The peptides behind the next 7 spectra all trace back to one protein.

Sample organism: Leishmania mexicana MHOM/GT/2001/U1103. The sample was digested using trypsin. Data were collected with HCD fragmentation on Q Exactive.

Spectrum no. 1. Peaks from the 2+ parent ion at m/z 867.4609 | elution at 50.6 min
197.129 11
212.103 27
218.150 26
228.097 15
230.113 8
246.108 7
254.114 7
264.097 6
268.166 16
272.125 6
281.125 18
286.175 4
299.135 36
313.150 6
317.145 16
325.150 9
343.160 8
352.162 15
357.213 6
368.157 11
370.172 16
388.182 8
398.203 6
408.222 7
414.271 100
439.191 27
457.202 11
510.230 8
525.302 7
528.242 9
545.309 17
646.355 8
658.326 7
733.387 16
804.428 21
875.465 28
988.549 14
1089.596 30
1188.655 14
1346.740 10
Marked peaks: PV internal 197.13 | b3-18 212.10 | y2 218.15 | SAS-18 internal 228.10 | b3 230.11 | SAS internal 246.11 | PVA internal 268.17 | TLA internal 286.18 | b4-18 299.14 | b4 317.15 | TLAA internal 357.21 | b5-18 370.17 | b5 388.18 | y4 414.27 | b6-18 457.20 | b7-18 528.24 | y5 545.31 | y6 646.36 | y7 733.39 | y8 804.43 | y9 875.47 | y10 988.55 | y11 1089.60 | y12 1188.66 | y14 1346.74
Likeliest peptide: ASASASAVTLAASTMPVAK (99%)

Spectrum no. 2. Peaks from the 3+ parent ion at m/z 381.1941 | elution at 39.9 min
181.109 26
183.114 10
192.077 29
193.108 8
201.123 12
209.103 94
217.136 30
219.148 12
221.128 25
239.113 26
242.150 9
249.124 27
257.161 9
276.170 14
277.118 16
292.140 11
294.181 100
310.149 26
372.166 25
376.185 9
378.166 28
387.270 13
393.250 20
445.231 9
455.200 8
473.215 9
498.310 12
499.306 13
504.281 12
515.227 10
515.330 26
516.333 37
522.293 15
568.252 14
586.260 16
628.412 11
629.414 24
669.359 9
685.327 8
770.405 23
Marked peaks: y2-18 276.17 | AHT-18 internal 292.14 | y2 294.18 | AHT internal 310.15 | b3 372.17 | FEV internal 376.19 | TFE internal 378.17 | y3 393.25 | y7-18^2 445.23 | b4-18 455.20 | b4 473.22 | y4-18 504.28 | HTFE internal 515.23 | y4 522.29 | y5 669.36 | y6 770.41
Likeliest peptide: YAHTFEVFK (99%)

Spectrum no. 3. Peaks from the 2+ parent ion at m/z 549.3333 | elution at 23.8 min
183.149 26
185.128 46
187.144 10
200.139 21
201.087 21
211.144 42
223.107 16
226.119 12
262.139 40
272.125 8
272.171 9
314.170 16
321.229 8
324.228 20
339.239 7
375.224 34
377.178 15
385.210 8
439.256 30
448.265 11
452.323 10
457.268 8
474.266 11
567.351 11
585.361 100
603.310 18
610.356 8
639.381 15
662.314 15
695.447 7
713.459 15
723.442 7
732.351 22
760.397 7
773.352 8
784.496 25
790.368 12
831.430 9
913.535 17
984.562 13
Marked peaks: PI-28 internal 183.15 | b2 185.13 | AK internal 200.14 | AE internal 201.09 | PI internal 211.14 | y2 262.14 | AEA internal 272.13 | b3 314.17 | PII internal 324.23 | KPI internal 339.24 | y3 375.22 | b4 385.21 | PIID internal 439.26 | y8-18^2 448.27 | KPII internal 452.32 | y8^2 457.27 | y5-18 567.35 | y5 585.36 | b6 610.36 | y6-18 695.45 | y6 713.46 | b7 723.44 | y7 784.50 | y8 913.54 | y9 984.56
Likeliest peptide: LAEAKPIIDK (99%)

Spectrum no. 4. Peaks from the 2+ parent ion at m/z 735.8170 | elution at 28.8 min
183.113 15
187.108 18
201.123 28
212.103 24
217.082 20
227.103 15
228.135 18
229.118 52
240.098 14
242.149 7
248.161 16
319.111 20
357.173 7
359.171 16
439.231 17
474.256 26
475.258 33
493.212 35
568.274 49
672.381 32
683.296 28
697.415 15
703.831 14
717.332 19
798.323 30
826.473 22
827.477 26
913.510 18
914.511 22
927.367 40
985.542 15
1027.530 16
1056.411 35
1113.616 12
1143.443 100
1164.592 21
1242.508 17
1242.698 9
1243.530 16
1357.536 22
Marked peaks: VS internal 187.11 | a2 201.12 | SE internal 217.08 | b2 229.12 | y3 439.23 | y4 568.27 | y5 683.30 | y6 798.32 | y7 927.37 | y8 1056.41 | y9 1143.44 | y10 1242.51 | y11 1357.54
Likeliest peptide: IDVSEEDDETYR (99%)

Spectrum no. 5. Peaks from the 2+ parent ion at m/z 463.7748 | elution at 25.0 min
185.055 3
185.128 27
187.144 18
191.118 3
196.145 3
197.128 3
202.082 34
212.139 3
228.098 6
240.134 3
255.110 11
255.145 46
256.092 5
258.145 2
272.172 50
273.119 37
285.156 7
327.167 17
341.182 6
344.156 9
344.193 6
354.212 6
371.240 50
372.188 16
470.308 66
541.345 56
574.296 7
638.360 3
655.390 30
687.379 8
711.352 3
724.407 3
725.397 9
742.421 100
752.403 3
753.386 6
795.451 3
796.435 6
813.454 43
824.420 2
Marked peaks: b2 185.13 | VP internal 197.13 | SN internal 202.08 | ASN-18 internal 255.11 | y2-17 255.15 | y2 272.17 | ASN internal 273.12 | NAV internal 285.16 | ASNA internal 344.16 | y3-17 354.21 | y3 371.24 | SNAV internal 372.19 | y4 470.31 | y5 541.35 | y7-18 724.41 | y7-17 725.40 | y7 742.42 | y8-18 795.45 | y8-17 796.44 | y8 813.45
Likeliest peptide: LASNAVVPR (99%)

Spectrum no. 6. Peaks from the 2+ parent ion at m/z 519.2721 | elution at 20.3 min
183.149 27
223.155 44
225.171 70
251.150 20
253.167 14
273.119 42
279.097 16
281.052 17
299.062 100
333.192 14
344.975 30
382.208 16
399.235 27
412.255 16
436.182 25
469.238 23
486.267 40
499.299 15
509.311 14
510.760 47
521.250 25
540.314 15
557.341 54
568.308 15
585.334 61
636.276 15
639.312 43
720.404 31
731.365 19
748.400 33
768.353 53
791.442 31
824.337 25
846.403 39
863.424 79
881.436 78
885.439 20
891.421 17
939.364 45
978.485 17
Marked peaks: b2-17 253.17 | y2-17 273.12 | YD internal 279.10 | b3-17 382.21 | b3 399.24 | y3-17 436.18 | b4-17 469.24 | b4 486.27 | precursor-17^2 510.76 | a5 557.34 | b5-17 568.31 | b5 585.33 | y5 639.31 | a6 720.40 | b6-17 731.37 | b6 748.40 | y6 768.35 | b7-17 846.40 | b7 863.42 | y7 881.44
Likeliest peptide: RIESVYDR (99%)

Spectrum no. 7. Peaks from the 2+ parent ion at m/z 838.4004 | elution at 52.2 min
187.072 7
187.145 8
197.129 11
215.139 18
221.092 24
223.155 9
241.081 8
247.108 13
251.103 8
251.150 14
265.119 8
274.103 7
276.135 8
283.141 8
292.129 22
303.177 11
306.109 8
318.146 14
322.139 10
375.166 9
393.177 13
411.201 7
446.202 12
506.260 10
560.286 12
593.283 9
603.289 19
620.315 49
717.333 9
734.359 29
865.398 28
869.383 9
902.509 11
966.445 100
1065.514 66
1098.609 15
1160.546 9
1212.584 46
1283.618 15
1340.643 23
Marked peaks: YG internal 221.09 | TY-18 internal 247.11 | TY internal 265.12 | GAF internal 276.14 | YGA internal 292.13 | y3 303.18 | b3-18 318.15 | TYG internal 322.14 | b4-18 375.17 | b4 393.18 | b5-18 446.20 | y6-17 603.29 | y6 620.32 | y7-17 717.33 | y7 734.36 | y8 865.40 | y9 966.45 | y10 1065.51 | y11 1212.58 | y12 1283.62 | y13 1340.64
Likeliest peptide: ATYGAFVTMNPGYAGR (99%)

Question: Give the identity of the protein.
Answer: Dynein heavy chain (LMXM_28_2880, E9B0B0).